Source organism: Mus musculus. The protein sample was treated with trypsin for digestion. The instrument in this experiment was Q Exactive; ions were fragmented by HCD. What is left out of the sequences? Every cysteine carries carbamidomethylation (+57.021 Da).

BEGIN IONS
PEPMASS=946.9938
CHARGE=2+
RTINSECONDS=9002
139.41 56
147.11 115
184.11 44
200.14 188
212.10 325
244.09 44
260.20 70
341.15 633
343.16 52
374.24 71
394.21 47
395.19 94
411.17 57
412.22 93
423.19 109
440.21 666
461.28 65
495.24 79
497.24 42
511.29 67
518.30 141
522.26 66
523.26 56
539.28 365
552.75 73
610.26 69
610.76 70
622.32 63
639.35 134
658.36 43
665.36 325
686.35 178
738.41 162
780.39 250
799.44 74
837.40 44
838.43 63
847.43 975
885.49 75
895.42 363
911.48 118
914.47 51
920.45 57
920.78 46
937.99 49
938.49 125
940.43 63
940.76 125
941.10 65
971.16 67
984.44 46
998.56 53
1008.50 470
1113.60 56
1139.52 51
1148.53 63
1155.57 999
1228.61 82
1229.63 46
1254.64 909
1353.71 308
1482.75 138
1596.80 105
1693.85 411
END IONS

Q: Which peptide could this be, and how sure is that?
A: AKPNEVVFLDDFGSNLK
Chance of being right: 99%
Other possibilities: nothing close

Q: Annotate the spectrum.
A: 147.11: y1; 260.20: y2; 374.24: y3; 461.28: y4; 518.30: y5; 665.36: y6; 780.39: y7; 895.42: y8; 1008.50: y9; 1155.57: y10; 1254.64: y11; 1353.71: y12; 1482.75: y13; 1596.80: y14; 1693.85: y15; 847.43: y15²⁺; 911.48: y16²⁺; 200.14: b2; 639.35: b6; 738.41: b7; 885.49: b8; 998.56: b9; 1113.60: b10; 838.43: y15-H2O²⁺; 394.21: b4-NH3; 523.26: b5-NH3; 622.32: b6-NH3; 937.99: prec-H2O²⁺; 938.49: prec-NH3²⁺; 184.11: internal PN-CO; 212.10: internal PN; 244.09: internal NE; 341.15: internal PNE; 343.16: internal NEV; 440.21: internal PNEV; 539.28: internal PNEVV; 686.35: internal PNEVVF

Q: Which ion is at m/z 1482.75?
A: m/z 1482.75 is due to y13, that is, the last 13 residues (EVVFLDDFGSNLK), charge 1+.